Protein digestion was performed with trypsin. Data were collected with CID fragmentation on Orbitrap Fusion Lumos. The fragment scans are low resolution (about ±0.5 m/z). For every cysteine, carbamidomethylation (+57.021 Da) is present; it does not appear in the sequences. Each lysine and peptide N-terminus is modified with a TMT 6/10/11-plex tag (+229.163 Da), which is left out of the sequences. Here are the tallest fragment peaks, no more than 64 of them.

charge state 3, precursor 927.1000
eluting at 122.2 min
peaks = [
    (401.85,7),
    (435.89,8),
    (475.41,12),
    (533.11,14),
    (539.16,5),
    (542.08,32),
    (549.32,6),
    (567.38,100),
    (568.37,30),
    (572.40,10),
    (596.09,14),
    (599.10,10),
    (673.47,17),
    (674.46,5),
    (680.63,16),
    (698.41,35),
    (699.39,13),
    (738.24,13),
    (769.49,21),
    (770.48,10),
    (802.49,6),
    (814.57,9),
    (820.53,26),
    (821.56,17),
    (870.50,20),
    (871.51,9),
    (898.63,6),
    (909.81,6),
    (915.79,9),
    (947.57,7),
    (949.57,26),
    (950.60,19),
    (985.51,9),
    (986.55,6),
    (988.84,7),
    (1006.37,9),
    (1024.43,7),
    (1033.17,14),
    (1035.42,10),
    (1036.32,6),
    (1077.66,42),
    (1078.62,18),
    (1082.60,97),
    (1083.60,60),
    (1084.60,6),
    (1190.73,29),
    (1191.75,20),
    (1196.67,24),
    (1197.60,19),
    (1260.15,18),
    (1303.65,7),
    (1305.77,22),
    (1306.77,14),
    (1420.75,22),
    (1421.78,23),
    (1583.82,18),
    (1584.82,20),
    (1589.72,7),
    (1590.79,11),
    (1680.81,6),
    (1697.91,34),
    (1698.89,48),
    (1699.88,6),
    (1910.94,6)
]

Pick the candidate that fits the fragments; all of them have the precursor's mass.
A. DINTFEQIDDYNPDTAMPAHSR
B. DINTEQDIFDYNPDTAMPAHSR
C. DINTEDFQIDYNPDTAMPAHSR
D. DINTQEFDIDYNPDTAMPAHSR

Answer: A

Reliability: 99%
Labelled peaks: 567.38 is y(5); 1082.60 is y(10); 1083.60 is y(10) isotope; 1077.66 is b(7); 698.41 is y(6); 1697.91 is b(12); 542.08 is y(10)^2+; 568.37 is y(5) isotope; 1190.73 is b(8); 949.57 is b(6); 820.53 is b(5); 1196.67 is y(11); 1421.78 is b(10) isotope; 1420.75 is b(10); 1305.77 is b(9); 769.49 is y(7); 870.50 is y(8); 1584.82 is b(11) isotope; 1191.75 is b(8) isotope; 1197.60 is y(11) isotope; 950.60 is b(6) isotope; 1078.62 is b(7) isotope; 1583.82 is b(11); 673.47 is b(4); 821.56 is b(5) isotope; 680.63 is y(12)^2+; 1306.77 is b(9) isotope; 596.09 is b(8)^2+; 738.24 is y(13)^2+; 699.39 is y(6) isotope; 475.41 is b(6)^2+; 770.48 is y(7) isotope; 572.40 is b(3); 599.10 is y(11)^2+; 1006.37 is b(15)^2+; 871.51 is y(8) isotope; 985.51 is y(9); 435.89 is y(8)^2+; 1589.72 is y(14); 549.32 is y(5)-H2O; 1680.81 is b(12)-NH3; 802.49 is b(5)-H2O; 986.55 is y(9) isotope; 674.46 is b(4) isotope